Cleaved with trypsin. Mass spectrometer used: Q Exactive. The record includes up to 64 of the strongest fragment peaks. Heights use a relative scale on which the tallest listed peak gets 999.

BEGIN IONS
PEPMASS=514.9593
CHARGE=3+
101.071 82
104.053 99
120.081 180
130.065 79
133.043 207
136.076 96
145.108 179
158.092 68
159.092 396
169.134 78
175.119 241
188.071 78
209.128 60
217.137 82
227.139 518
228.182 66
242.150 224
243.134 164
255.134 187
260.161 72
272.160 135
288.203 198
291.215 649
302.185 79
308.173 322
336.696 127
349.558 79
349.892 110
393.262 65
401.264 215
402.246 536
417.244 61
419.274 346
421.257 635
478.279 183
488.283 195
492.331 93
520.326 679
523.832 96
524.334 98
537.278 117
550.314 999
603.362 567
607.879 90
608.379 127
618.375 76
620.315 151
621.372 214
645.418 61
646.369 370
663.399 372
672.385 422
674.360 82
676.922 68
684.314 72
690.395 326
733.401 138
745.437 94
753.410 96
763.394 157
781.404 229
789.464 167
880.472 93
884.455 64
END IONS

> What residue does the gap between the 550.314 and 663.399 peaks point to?
Difference 113.085, in line with leucine or isoleucine (L/I) (residue mass 113.084).

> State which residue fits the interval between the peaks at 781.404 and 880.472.
A residue mass of 99.068, that of valine (V), matches the observed gap of 99.068.

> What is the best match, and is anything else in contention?
(itraq4)-YIVTC(cam)VIMQK(itraq4)
Est. probability: 99%

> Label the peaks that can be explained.
imm. Q (101.071), imm. M (104.053), imm. C(cam) (133.043), imm. Y (136.076), tag ion (145.108), y1 (291.215), b1 (308.173), a2 (393.262), y2-H2O (401.264), y2-NH3 (402.246), y2 (419.274), b2 (421.257), a3 (492.331), b3 (520.326), y3 (550.314), b4-H2O (603.362), b4 (621.372), y4-NH3 (646.369), y4 (663.399), y5-NH3 (745.437), a5 (753.410), b5-H2O (763.394), b5 (781.404), b6 (880.472)

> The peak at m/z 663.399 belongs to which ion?
Ion: y4. m/z: 663.399. Corresponds to the last 4 residues (IMQK), charge 1+.

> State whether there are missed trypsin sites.
Zero.